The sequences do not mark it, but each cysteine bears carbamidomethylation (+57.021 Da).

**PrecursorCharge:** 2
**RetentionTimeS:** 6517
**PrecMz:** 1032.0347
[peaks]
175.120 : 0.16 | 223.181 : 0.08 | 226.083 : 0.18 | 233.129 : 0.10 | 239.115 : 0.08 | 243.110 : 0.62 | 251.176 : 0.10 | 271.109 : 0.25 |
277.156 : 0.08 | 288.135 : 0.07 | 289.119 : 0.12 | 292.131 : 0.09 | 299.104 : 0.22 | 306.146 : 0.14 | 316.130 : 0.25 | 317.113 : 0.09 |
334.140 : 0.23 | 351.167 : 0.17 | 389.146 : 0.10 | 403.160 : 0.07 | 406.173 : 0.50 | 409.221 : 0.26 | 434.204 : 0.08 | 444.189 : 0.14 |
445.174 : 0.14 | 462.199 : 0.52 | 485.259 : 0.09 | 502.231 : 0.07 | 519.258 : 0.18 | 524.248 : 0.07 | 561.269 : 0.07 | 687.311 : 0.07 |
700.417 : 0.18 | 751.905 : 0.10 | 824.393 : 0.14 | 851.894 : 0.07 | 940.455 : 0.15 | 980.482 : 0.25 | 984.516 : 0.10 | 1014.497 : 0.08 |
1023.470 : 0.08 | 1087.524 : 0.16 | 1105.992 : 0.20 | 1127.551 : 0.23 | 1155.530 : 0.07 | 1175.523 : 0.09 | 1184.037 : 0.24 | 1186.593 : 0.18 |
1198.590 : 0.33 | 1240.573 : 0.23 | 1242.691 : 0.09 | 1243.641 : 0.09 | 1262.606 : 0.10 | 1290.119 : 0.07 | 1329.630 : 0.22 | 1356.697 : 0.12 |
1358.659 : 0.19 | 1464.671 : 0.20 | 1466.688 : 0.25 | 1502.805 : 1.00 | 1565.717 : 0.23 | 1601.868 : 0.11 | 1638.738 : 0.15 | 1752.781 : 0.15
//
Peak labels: no ion series assigned
Ranked matches: no reliable match
Precursor neutral mass: 2062.055 Da

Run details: Source organism: Bombyx mori. Recorded for this sample: material: whole animal; time: pupa, day 3 post-pupation; stage: pupa. Proteins were digested with trypsin. Data were collected with HCD fragmentation on Orbitrap Exploris 480.